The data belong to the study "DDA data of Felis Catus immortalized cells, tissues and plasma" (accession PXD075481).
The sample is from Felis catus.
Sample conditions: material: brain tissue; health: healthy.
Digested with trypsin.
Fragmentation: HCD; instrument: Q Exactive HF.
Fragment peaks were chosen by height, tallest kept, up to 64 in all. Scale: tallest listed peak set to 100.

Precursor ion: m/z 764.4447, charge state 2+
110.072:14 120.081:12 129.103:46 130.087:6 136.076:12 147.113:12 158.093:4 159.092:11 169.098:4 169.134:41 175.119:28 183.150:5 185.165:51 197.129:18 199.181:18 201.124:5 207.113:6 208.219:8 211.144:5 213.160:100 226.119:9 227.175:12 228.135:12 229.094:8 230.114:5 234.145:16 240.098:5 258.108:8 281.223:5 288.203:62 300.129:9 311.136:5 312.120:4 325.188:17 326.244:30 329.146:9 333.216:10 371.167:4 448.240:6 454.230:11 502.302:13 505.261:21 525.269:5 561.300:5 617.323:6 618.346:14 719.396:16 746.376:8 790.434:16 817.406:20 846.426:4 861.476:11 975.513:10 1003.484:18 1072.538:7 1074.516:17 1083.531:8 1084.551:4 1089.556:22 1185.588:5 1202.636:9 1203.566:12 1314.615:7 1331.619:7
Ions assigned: y1 at 147.113 | y2 at 234.145 | y3 at 333.216 | y4 at 448.240 | y5 at 505.261 | y6 at 618.346 | y7 at 719.396 | y8 at 790.434 | y9 at 861.476 | y10 at 975.513 | y11 at 1089.556 | y12 at 1202.636 | b2 at 213.160 | b3 at 326.244 | y1-H2O at 129.103 | y1-NH3 at 130.087 | y11-NH3 at 1072.538 | a2 at 185.165 | internal NNA at 300.129 | internal NNAA at 371.167
Leading candidate: VLLINNAATLGDVSK
Certainty: near certain
Also possible: none found
Mods: none; Calculated mass: 1526.8668 Da; Explained intensity: 45%; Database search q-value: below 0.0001; From protein: Sepiapterin reductase (SPR, A0ABI7XKL8); Residues: 101-115; Observed mass: 1526.875 Da; Stretches of unproven order: V1-L2